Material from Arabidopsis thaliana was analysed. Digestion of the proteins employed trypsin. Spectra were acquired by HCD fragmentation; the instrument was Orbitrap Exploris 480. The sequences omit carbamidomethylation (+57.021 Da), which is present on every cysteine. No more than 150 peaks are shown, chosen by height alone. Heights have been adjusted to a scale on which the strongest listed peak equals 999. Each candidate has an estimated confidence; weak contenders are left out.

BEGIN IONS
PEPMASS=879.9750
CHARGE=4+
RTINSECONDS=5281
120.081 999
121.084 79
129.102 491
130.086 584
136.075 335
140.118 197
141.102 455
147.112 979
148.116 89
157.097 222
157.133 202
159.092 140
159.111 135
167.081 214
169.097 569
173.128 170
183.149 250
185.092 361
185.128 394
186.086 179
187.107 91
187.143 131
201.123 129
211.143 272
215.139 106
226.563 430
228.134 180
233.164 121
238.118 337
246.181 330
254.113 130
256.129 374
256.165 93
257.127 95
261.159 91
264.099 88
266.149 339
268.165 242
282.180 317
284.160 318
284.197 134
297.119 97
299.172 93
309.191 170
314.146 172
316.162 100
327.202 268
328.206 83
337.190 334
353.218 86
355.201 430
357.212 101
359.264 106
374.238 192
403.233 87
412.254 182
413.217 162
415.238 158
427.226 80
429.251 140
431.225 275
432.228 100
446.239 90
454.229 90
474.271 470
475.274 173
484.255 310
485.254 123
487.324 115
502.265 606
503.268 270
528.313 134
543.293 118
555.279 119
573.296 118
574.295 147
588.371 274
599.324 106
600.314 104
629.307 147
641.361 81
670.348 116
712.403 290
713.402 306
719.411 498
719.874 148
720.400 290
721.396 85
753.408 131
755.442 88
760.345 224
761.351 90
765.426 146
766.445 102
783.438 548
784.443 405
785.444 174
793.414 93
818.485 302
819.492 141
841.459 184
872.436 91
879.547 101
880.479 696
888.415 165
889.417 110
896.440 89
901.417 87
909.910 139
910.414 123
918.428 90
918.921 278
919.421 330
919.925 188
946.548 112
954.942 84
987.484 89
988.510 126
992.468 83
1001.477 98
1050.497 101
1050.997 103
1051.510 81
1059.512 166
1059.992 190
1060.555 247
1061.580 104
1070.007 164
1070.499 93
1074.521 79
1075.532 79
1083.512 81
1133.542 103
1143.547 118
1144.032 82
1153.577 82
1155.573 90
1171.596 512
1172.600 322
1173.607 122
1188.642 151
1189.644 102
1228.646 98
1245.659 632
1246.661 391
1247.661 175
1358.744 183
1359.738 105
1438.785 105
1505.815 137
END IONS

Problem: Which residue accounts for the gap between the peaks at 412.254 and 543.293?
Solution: The gap equals 131.039 and corresponds to methionine (M), which has a residue mass of 131.040.

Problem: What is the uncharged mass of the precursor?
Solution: 3515.871 Da, found by subtracting 1.00728 from the m/z and multiplying the difference by 4.

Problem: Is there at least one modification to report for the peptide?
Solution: No, there is none to report.

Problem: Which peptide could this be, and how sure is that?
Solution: ALVQMGCKPSVPAVFIGQQFIGGANQVMTLQVK (confidence 0.90)

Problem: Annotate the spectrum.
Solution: imm(F) = 120.081 | imm(F) isotope = 121.084 | y(1)-H2O = 129.102 | y(1)-NH3 = 130.086 | y(1) = 147.112 | y(1) isotope = 148.116 | a(2) = 157.133 | b(2) = 185.128 | int GGA = 186.086 | int IGG = 228.134 | y(2) = 246.181 | int PSV-H2O = 266.149 | int VPA = 268.165 | int PSV = 284.160 | b(3) = 284.197 | int IGQ = 299.172 | int GQQ = 314.146 | y(3)-NH3 = 357.212 | y(3) = 374.238 | b(4) = 412.254 | int IGQQ = 427.226 | int FIGQ = 446.239 | y(4) = 487.324 | b(5) = 543.293 | y(5) = 588.371 | b(6) = 600.314 | b(13)(2+) = 670.348 | y(6) = 719.411 | b(14)(2+) = 719.874 | y(14)(2+) = 753.408 | b(7) = 760.345 | b(7) isotope = 761.351 | b(15)(2+) = 793.414 | y(7) = 818.485 | y(7) isotope = 819.492 | y(8) = 946.548 | b(11)-H2O = 1153.577 | b(11) = 1171.596 | b(11) isotope = 1172.600 | b(11) 2nd isotope = 1173.607 | y(11) = 1188.642 | y(11) isotope = 1189.644 | y(12)-NH3 = 1228.646 | y(12) = 1245.659 | y(12) isotope = 1246.661 | y(12) 2nd isotope = 1247.661 | y(13) = 1358.744 | y(13) isotope = 1359.738 | y(14) = 1505.815

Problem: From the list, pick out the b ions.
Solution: b2, b3, b4, b5, b6, b7, b11, b13, b14 and b15.

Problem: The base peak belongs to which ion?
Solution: Peak at m/z 120.081, assigned imm(F): the immonium ion of phenylalanine.